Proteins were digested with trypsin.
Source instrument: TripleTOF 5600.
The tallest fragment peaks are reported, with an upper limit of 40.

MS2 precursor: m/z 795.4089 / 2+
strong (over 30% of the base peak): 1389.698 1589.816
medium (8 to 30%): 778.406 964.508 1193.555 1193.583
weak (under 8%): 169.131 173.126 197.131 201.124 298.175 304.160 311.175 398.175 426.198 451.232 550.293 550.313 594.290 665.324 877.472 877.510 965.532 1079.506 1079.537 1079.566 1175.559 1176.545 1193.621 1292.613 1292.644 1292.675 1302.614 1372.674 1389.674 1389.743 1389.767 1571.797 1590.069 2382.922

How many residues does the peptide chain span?
The peptide is 14 residues long.

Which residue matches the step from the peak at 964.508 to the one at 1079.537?
Subtraction gives 115.029, which matches the residue mass of aspartate (D) (115.027).

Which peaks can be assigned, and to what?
{"precursor": 1589.816, "y12": 1389.698, "y10": 1193.583, "y6": 778.406, "y8": 964.508, "y5": 665.324, "y9": 1079.537, "internal-PVND": 426.198, "y4": 550.293, "y11": 1292.644, "y3": 451.232, "y7": 877.472, "y12-17": 1372.674, "y10-18": 1175.559, "y10-17": 1176.545, "b2": 201.124, "y2": 304.160, "a2": 173.126, "b3": 298.175}

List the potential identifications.
SLPVNDSVLDVFER (near certain, 99%)